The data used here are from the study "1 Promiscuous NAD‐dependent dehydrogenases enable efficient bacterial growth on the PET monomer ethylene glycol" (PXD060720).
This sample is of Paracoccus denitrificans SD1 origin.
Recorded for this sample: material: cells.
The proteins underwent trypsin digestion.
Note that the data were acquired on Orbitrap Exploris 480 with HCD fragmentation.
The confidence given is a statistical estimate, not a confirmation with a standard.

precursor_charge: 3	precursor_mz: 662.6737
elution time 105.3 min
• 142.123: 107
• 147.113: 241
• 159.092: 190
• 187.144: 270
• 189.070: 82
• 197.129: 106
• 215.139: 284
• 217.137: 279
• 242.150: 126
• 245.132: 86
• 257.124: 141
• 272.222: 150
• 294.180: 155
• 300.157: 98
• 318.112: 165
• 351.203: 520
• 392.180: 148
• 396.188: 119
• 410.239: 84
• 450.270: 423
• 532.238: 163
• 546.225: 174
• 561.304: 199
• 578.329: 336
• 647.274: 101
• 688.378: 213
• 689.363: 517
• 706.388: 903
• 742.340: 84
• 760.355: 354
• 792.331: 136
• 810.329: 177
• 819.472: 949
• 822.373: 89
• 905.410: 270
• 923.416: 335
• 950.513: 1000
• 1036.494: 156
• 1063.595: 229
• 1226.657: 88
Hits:
1) ITMGELDYLMIQQVGFK (firm, 99%)
Mods: none
Molecular formula: C90H144N20O26S2
Monoisotopic mass: 1985.0002 Da
Error: -0.5 ppm
Matched intensity: 86%
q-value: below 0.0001
Protein match: Polyhydroxyalkanoate depolymerase, intracellular (Pden_0957, A1B0M4)
Residues: 232-248
Species: Paracoccus denitrificans
Residues whose order the peaks leave open: I1-T2, M3-E5, L6-D7
Peak annotations: 147.113: y1 | 294.180: y2 | 351.203: y3 | 450.270: y4 | 578.329: y5 | 706.388: y6 | 819.472: y7 | 410.239: y7(2+) | 950.513: y8 | 1063.595: y9 | 1226.657: y10 | 215.139: b2 | 532.238: b5 | 760.355: b7 | 923.416: b8 | 1036.494: b9 | 561.304: y5-NH3 | 689.363: y6-NH3 | 197.129: b2-H2O | 742.340: b7-H2O | 905.410: b8-H2O | 187.144: a2 | 189.070: MG internal | 217.137: LM-CO internal | 242.150: IQ internal | 245.132: LM internal | 257.124: QQ internal | 300.157: GEL internal | 318.112: MGE internal | 392.180: LDY internal